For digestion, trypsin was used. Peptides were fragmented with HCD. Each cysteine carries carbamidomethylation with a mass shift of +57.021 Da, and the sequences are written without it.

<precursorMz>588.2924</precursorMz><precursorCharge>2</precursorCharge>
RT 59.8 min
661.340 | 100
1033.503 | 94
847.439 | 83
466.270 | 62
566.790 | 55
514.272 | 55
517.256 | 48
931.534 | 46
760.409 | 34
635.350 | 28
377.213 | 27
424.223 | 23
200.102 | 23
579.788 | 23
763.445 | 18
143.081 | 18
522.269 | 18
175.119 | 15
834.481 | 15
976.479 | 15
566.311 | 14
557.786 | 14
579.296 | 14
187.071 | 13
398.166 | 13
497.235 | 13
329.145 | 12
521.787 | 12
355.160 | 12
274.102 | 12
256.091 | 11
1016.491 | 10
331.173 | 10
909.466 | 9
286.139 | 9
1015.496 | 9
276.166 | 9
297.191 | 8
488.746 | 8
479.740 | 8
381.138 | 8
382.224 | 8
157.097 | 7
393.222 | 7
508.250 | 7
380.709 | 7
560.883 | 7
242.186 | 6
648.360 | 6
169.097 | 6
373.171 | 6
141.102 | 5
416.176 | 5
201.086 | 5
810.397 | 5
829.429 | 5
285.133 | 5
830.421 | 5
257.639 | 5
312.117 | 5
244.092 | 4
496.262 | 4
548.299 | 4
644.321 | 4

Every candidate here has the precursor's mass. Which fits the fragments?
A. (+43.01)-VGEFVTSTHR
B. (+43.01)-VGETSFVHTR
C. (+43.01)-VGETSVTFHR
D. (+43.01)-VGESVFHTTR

Final answer: D, (+43.01)-VGESVFHTTR.

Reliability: very high
Assignments: 661.34 [y5], 1033.50 [y9], 847.44 [y7], 514.27 [y4], 517.26 [y9²⁺], 760.41 [y6], 377.21 [y3], 424.22 [y7²⁺], 200.10 [b2], 143.08 [b1], 175.12 [y1], 976.48 [y8], 187.07 [int(GE)], 398.17 [b4-H2O], 497.24 [b5-H2O], 329.15 [b3], 274.10 [int(GES)], 256.09 [int(GES-H2O)], 1016.49 [y9-H2O 13C], 331.17 [y5²⁺], 1015.50 [y9-H2O], 276.17 [y2], 488.75 [y8²⁺], 479.74 [y8-H2O²⁺], 508.25 [y9-H2O²⁺], 380.71 [y6²⁺], 373.17 [int(GESV)], 416.18 [b4], 829.43 [y7-H2O], 285.13 [int(FH)], 496.26 [y4-H2O]